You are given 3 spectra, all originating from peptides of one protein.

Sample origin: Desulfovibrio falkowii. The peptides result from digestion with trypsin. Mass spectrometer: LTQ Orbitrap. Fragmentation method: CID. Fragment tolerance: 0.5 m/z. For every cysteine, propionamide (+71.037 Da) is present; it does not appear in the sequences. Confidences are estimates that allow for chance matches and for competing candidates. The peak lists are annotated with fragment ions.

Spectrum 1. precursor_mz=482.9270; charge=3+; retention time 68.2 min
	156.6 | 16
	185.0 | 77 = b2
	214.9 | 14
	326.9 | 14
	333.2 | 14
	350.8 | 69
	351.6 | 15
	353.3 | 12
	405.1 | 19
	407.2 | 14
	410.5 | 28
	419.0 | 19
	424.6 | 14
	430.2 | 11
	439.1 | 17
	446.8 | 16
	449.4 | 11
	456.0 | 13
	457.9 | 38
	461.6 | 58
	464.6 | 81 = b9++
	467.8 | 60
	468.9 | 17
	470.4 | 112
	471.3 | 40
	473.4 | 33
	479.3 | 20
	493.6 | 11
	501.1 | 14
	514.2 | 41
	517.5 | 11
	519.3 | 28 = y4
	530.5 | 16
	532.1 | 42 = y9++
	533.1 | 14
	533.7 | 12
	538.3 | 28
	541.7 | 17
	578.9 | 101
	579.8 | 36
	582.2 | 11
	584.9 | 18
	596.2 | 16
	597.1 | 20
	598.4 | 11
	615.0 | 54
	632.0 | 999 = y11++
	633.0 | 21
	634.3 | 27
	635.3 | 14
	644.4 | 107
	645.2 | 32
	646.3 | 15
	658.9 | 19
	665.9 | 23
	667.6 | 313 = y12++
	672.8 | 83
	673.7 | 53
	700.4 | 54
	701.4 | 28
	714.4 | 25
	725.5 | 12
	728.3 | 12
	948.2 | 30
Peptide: LAAENPGKFPQFK 0.98

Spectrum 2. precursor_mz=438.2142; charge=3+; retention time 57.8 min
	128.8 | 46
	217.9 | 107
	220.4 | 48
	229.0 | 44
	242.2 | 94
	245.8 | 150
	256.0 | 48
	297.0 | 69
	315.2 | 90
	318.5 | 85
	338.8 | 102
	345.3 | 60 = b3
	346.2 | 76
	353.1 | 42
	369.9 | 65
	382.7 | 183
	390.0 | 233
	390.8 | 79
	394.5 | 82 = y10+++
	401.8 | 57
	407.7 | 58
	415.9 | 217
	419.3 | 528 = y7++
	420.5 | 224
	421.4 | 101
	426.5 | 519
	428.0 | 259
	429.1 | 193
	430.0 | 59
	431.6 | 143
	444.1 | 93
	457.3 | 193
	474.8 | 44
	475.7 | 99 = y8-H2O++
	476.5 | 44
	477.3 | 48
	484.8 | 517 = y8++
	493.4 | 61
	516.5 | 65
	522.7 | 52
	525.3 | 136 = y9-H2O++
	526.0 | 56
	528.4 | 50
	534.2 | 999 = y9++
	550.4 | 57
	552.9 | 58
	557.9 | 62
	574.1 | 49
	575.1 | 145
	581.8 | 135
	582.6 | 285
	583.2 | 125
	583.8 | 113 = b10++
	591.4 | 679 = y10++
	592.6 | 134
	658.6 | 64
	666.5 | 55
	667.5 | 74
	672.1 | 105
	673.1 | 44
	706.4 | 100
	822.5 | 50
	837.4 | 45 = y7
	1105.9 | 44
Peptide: MNVMFPHTAHK 0.99

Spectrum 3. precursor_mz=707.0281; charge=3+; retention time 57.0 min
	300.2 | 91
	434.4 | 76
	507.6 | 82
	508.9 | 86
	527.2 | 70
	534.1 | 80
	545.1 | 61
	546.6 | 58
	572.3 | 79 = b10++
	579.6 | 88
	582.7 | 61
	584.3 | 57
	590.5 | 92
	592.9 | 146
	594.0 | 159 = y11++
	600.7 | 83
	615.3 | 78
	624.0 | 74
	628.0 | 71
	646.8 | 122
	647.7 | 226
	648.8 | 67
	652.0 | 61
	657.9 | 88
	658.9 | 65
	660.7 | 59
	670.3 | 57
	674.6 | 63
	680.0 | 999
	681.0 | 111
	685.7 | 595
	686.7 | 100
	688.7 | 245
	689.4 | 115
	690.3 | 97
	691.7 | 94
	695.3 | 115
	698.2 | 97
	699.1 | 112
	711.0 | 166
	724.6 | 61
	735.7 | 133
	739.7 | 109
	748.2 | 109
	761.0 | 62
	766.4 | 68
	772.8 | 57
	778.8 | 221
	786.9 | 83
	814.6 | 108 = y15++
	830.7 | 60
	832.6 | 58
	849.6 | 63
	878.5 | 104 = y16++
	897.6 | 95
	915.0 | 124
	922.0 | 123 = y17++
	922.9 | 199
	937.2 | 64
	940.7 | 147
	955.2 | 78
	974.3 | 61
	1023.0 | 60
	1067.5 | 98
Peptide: EM(ox)SQAIKEPIEIEASGSKR 0.99

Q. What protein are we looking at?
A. Cytochrome c3 family protein (Defa_21250, A0ABQ0EAE4).

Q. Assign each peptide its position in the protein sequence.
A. EMSQAIKEPIEIEASGSKR (26-44), MNVMFPHTAHK (45-55), LAAENPGKFPQFK (112-124).

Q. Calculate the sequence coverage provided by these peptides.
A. 29% of the sequence (43 out of 147 residues).